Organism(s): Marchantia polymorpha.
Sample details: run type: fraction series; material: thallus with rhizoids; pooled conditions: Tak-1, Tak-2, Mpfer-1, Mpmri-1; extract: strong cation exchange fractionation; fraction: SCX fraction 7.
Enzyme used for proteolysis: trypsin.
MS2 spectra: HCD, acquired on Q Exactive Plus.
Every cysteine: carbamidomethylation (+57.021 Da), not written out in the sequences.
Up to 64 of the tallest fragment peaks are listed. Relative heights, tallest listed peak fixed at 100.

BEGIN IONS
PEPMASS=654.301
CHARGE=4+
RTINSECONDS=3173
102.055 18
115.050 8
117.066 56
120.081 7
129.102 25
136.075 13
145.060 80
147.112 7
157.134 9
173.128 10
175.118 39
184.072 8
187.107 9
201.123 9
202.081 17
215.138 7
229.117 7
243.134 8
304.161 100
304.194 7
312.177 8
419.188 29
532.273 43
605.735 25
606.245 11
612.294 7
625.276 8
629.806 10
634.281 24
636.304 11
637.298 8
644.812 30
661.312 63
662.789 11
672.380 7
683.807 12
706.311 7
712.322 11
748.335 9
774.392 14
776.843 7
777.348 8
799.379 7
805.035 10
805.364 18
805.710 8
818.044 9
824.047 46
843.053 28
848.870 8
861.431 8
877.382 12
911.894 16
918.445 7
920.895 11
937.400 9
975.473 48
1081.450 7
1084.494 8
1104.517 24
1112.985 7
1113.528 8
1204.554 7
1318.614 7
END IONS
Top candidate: SGGGGTTDREYSKDVEGGSLELDER (99%)
Modified residues: none
Monoisotopic mass: 2613.1790 Da
Intensity explained: 70%
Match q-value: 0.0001
Residues the ladder does not order: G4-Y11, S12-K13
Marked peaks: 175.118 y1+, 304.161 y2+, 419.188 y3+, 532.273 y4+, 661.312 y5+, 774.392 y6+, 861.431 y7+, 918.445 y8+, 975.473 y9+, 1104.517 y10+, 1318.614 y12+, 805.035 y22+++, 824.047 y23+++, 843.053 y24+++, 145.060 b2+, 202.081 b3+, 1081.450 b11+, 706.311 b14++, 848.870 b17++, 877.382 b18++, 920.895 b19++, 184.072 b3-H2O+, 911.894 b19-H2O++, 117.066 a2+, 115.050 internal-GG, 173.128 internal-SL-CO, 201.123 internal-SL, 215.138 internal-LE-CO, 229.117 internal-VE, 243.134 internal-LE, 102.055 imm. E, 136.075 imm. Y, 805.364 y22+++ M+1